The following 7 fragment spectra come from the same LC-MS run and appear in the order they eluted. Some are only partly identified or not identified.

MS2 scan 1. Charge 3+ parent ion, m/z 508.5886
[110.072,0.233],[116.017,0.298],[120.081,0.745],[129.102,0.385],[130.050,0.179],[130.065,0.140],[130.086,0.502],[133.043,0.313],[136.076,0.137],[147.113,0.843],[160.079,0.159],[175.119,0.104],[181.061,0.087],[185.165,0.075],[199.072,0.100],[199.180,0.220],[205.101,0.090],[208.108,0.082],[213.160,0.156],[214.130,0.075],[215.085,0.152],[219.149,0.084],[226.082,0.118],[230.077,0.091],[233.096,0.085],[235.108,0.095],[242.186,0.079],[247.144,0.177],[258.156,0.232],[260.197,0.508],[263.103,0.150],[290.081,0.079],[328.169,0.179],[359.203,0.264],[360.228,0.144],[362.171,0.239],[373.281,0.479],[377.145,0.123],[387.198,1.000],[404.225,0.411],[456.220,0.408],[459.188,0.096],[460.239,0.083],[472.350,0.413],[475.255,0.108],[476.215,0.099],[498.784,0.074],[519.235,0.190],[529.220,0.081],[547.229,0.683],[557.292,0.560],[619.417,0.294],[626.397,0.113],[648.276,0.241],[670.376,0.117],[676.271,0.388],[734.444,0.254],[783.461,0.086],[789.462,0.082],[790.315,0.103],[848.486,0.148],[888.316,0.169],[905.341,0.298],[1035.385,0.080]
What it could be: not identified
Observed mass: 1522.744 Da

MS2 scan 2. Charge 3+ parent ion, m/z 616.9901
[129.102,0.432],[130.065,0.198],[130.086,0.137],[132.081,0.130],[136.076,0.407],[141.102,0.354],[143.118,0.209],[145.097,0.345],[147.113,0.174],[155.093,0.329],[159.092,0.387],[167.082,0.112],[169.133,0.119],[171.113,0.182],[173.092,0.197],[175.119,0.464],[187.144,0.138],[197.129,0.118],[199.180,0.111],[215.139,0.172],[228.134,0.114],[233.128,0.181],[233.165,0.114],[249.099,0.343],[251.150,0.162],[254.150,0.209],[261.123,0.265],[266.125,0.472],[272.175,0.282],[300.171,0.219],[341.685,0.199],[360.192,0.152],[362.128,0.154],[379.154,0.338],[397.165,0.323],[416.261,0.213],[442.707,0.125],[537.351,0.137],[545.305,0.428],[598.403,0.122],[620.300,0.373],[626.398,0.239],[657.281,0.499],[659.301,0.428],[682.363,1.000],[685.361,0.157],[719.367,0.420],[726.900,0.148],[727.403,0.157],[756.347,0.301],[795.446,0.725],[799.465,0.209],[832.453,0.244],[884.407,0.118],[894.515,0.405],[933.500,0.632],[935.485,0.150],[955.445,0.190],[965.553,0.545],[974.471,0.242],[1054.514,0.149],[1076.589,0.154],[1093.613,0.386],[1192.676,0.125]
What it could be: unidentified
Observed mass: 1847.948 Da

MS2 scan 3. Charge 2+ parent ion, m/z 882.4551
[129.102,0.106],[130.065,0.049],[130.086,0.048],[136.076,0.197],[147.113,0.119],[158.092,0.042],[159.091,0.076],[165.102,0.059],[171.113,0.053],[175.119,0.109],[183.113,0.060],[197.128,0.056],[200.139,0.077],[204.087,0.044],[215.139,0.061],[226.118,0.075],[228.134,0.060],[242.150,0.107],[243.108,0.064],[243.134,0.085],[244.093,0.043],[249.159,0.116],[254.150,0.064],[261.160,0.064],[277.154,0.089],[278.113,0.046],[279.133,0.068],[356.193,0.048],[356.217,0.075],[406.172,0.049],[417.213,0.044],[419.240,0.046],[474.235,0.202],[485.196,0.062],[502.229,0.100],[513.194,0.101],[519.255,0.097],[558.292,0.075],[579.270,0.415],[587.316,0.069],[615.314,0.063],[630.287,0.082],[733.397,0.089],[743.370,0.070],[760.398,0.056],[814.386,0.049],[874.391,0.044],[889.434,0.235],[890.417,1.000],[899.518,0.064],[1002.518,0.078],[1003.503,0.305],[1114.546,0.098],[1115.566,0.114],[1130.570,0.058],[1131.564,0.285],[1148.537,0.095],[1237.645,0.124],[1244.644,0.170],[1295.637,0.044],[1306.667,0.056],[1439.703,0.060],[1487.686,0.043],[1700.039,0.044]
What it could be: unassigned
Observed mass: 1762.896 Da

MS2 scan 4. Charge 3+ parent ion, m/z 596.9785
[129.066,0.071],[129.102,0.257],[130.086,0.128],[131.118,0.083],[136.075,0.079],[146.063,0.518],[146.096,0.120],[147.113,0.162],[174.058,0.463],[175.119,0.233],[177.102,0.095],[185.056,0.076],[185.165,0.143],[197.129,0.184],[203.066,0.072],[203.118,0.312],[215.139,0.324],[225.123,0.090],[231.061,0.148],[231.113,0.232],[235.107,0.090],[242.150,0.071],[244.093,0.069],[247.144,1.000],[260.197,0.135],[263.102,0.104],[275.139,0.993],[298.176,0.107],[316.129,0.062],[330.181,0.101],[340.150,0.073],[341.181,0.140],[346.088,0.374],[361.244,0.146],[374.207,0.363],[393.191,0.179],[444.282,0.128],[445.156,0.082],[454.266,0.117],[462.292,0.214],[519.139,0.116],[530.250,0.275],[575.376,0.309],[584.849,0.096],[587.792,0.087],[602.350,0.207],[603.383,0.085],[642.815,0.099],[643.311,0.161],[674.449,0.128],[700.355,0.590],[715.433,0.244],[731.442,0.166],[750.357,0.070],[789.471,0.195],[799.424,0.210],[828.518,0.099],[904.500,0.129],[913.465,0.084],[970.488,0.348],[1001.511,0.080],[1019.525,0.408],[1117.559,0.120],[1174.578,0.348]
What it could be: unknown
Observed mass: 1787.914 Da

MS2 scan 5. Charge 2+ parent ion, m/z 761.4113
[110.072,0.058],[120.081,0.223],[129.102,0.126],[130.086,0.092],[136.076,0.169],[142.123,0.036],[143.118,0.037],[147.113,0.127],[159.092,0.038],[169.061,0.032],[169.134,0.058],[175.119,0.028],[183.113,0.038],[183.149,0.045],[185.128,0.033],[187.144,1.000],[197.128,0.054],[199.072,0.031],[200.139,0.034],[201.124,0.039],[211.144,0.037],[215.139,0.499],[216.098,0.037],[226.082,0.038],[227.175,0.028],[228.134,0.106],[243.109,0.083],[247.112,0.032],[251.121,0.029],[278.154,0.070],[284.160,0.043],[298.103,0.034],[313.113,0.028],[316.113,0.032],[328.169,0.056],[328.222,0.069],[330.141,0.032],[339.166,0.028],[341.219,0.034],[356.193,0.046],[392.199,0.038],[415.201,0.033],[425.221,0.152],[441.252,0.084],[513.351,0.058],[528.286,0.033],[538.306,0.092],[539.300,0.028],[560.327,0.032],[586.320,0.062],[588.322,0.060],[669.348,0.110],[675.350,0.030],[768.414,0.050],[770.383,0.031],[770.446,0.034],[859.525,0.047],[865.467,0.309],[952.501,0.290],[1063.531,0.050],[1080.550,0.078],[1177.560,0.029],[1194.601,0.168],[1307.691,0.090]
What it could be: none found
Observed mass: 1520.808 Da

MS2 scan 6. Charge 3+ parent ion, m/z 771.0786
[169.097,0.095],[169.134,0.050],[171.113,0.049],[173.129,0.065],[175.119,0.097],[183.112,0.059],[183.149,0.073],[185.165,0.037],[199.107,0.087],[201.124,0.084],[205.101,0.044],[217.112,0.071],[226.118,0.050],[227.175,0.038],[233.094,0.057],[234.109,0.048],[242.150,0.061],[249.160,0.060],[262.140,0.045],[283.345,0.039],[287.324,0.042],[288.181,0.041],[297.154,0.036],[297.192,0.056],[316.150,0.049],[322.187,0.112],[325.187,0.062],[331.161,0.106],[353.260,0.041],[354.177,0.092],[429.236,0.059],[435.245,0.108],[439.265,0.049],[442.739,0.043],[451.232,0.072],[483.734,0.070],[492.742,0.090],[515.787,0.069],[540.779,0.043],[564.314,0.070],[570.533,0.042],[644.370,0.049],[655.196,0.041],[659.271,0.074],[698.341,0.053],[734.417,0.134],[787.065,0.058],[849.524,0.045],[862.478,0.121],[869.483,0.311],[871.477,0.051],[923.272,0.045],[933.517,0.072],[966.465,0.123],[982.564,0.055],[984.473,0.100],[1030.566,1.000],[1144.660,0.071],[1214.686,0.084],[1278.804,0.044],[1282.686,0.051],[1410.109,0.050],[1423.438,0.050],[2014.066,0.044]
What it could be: {"AHRMM(+15.99)PPFLLAKTDNALVNR": 0.15, "AHRM(+15.99)MPPFLLAKTDNALVNR": 0.15}
Too few site-determining ions to place the modification firmly.
Observed mass: 2310.214 Da
Interpreted peaks for the leading candidate:
ion	m/z
y(1)	175.119
y(9)	1030.566
y(9)(2+)	515.787
y(11)	1214.686
y(8)-H2O(2+)	442.739

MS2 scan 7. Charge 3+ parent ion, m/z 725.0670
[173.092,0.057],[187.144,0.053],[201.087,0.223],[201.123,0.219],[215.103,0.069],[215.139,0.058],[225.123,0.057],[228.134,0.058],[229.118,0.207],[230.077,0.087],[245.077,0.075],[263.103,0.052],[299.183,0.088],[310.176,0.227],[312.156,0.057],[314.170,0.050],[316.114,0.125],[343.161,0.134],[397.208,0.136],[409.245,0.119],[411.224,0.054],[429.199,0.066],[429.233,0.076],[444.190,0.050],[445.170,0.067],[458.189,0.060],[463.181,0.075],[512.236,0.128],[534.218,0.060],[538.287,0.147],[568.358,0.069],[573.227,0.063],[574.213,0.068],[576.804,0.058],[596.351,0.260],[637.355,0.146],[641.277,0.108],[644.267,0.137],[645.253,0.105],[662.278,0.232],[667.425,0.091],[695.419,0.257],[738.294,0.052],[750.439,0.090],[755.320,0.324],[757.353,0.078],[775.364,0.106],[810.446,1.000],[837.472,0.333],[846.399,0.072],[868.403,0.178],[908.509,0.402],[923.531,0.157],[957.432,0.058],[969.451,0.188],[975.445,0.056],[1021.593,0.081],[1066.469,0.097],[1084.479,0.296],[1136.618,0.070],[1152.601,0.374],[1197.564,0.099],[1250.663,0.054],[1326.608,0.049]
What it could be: not identified
Observed mass: 2172.179 Da
Several fragments fit a peptide of similar m/z: QAFDEAIAELDTLNEDSYK [z=3] - y(2) 310.176, y(3) 397.208, y(4) 512.236, y(5) 641.277, b(6) 662.278, y(6) 755.320, b(7) 775.364, b(8) 846.399, y(7) 868.403, y(8) 969.451, b(9) 975.445, y(9) 1084.479, y(10) 1197.564, y(11) 1326.608

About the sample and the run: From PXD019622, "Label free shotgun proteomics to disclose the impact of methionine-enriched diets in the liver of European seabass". The specimen is from Dicentrarchus labrax. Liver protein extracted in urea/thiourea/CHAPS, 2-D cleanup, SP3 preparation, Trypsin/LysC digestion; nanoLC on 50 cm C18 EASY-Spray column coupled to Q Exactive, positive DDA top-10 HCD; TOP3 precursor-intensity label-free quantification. Sample conditions: material: liver; time: 85 days of feeding. The proteins had been digested by trypsin. Instrument used: Q Exactive.